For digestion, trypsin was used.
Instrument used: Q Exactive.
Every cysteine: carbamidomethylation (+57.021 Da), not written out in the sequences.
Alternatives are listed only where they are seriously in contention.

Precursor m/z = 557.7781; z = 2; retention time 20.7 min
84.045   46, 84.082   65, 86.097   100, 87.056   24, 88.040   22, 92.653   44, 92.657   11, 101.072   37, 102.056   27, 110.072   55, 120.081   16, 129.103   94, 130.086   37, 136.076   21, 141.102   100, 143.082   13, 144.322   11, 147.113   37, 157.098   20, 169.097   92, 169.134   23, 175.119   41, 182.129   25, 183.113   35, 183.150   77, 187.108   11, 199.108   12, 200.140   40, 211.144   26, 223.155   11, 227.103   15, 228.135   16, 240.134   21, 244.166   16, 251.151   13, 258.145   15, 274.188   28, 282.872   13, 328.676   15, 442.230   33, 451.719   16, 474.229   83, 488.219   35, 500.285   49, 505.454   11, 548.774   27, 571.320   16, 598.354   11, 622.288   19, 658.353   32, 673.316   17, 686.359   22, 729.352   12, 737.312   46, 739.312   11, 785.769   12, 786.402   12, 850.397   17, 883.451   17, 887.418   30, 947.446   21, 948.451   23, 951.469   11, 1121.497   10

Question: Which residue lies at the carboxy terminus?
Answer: Arginine, i.e. R.

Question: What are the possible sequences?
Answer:
* QVNDSAPEVR - 99%

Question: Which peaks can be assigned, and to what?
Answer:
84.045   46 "imm. E-H2O", 84.082   65 "?", 86.097   100 "?", 87.056   24 "imm. N", 88.040   22 "imm. D", 92.653   44 "?", 92.657   11 "?", 101.072   37 "a1", 102.056   27 "imm. E", 110.072   55 "?", 120.081   16 "?", 129.103   94 "?", 130.086   37 "?", 136.076   21 "?", 141.102   100 "?", 143.082   13 "?", 144.322   11 "?", 147.113   37 "?", 157.098   20 "?", 169.097   92 "?", 169.134   23 "?", 175.119   41 "y1", 182.129   25 "?", 183.113   35 "?", 183.150   77 "?", 187.108   11 "?", 199.108   12 "?", 200.140   40 "a2", 211.144   26 "?", 223.155   11 "?", 227.103   15 "?", 228.135   16 "b2", 240.134   21 "?", 244.166   16 "?", 251.151   13 "?", 258.145   15 "?", 274.188   28 "y2", 282.872   13 "?", 328.676   15 "?", 442.230   33 "?", 451.719   16 "?", 474.229   83 "?", 488.219   35 "?", 500.285   49 "y4", 505.454   11 "?", 548.774   27 "precursor-H2O^2+", 571.320   16 "y5", 598.354   11 "?", 622.288   19 "?", 658.353   32 "y6", 673.316   17 "?", 686.359   22 "?", 729.352   12 "?", 737.312   46 "?", 739.312   11 "?", 785.769   12 "?", 786.402   12 "?", 850.397   17 "?", 883.451   17 "?", 887.418   30 "y8", 947.446   21 "?", 948.451   23 "?", 951.469   11 "?", 1121.497   10 "?"

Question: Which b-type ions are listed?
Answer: b2.

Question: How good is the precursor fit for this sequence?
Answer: The deviation from the calculated m/z of 557.7780 is +0.2 ppm.